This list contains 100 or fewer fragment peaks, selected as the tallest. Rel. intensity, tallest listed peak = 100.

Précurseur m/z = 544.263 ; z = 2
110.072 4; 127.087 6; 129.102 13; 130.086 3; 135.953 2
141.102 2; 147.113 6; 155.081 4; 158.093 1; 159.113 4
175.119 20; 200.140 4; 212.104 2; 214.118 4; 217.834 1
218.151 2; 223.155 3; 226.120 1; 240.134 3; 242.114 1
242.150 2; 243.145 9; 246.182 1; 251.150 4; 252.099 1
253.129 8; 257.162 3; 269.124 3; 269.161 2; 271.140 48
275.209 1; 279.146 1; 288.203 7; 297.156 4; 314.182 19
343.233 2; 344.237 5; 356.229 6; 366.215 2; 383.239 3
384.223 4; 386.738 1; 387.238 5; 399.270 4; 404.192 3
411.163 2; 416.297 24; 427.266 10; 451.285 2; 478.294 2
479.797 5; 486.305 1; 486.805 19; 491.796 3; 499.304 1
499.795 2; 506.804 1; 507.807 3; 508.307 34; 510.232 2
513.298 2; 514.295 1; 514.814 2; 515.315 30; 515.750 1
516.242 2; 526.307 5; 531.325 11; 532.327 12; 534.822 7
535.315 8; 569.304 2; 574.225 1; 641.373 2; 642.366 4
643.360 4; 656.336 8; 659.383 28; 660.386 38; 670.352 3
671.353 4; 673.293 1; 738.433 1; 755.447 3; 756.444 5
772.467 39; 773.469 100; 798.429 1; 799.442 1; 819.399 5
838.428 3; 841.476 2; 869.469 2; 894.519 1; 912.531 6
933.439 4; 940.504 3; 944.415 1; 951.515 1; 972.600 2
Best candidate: GPNYSADHVK 90%
Modified residues: none | Elemental formula: C47H70N14O16 | Calculated mass: 1086.5094 Da | Explained intensity: 10% | Bonds covered: 8 of 9 | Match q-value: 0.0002 | Protein match: Phospho-2-dehydro-3-deoxyheptonate aldolase (A0A0F7SPP3) | Location: 250-259 | Species: Phaffia rhodozyma | Observed mass: 1086.511 Da | Stretches of unproven order: A6-D7
Ion assignments:
y1-H2O: 129.10
y6: 656.34
a2: 127.09
y1: 147.11
y7: 819.40
imm(H): 110.07
y8: 933.44
b2: 155.08
y1-NH3: 130.09
y3: 383.24
b3: 269.12
y5: 569.30
y3-NH3: 366.22
b3-NH3: 252.10
y2: 246.18
y9^2+: 515.75

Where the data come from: The sample was sourced from Phaffia rhodozyma. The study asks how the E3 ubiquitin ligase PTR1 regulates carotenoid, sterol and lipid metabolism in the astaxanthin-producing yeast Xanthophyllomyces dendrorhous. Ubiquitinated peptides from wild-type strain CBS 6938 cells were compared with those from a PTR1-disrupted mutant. Conditions of this sample: strain: CBS 6938; genotype: wild type; material: cells; time: 12 h culture; extract: K-ε-GG ubiquitin remnant peptide enrichment. The protease here was trypsin. The instrument in this experiment was Q Exactive HF-X; ions were fragmented by HCD.